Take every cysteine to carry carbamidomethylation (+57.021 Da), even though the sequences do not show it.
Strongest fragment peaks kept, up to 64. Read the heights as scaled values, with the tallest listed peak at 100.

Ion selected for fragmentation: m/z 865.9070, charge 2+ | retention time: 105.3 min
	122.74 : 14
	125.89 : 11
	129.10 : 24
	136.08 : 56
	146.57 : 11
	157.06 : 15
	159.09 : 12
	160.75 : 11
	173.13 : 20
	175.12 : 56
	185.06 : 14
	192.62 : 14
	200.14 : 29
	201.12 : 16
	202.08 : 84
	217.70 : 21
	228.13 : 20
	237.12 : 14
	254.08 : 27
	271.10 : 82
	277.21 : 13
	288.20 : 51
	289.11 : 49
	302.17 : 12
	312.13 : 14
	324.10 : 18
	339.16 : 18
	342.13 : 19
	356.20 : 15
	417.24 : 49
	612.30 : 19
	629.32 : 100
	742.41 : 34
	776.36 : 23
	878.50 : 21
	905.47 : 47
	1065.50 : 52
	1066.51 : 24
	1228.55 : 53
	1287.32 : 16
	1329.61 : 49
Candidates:
1) SNSLTYCYLPDEIR (0.99)
Mods: only the fixed ones
Chemical formula: C75H115N19O26S
Intensity explained: 71%
Cleavages seen: 11 of 13
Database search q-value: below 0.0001
Observed mass: 1729.799 Da
Order not shown by the fragments: S1-N2, P10-D11
Matched peaks: immonium Y (136.08), int SL-CO (173.13), y(1) (175.12), b(2)-NH3 (185.06), int SL (201.12), b(2) (202.08), b(3)-H2O (271.10), y(2) (288.20), b(3) (289.11), int SLT (302.17), int YC (324.10), int PDE (342.13), y(3) (417.24), y(5)-NH3 (612.30), y(5) (629.32), y(6) (742.41), y(7) (905.47), y(8) (1065.50), y(9) (1228.55), y(10) (1329.61)

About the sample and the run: Species in the dataset: Candida albicans and Proteus mirabilis HI4320. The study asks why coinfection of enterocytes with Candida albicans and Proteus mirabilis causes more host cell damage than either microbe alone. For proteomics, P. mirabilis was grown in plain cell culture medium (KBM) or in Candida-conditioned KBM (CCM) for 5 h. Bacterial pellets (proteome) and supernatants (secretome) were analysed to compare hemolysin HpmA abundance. Sample details: strain: HI4320; medium: KBM cell culture medium; treatment: none (unconditioned medium); time: 5 h. The enzyme used for digestion was trypsin. The mass spectrometer was Q Exactive HF.